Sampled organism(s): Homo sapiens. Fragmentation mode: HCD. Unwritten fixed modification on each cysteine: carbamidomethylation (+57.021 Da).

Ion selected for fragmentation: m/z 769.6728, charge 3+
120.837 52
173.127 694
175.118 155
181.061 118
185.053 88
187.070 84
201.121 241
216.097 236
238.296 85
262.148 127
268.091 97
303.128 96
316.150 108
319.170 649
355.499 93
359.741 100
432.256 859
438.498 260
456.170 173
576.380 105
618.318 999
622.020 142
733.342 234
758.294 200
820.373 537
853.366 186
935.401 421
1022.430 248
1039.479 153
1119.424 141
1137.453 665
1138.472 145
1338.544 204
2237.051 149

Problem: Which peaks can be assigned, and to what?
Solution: 175.12 -> y1 +R, 262.15 -> y2 +S, 319.17 -> y3 +G, 432.26 -> y4 +L, 618.32 -> y6 +GE, 733.34 -> y7 +D, 820.37 -> y8 +S, 935.40 -> y9 +D, 1022.43 -> y10 +S, 1137.45 -> y11 +D, 216.10 -> b2 +SQ, 303.13 -> b3 +S, 758.29 -> b7, 853.37 -> b8-H2O, 173.13 -> internal SL-CO, 187.07 -> internal GE, 201.12 -> internal SL, 316.15 -> internal SLD, 456.17 -> internal PDEN

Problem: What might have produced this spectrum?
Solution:
  SQSPDENLVSLDSDSDGELGSR	confident, 99%

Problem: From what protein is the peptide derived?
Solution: Protein FAM219B (FAM219B, Q5XKK7), residues 113 to 134.

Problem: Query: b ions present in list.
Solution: b2, b3 and b7.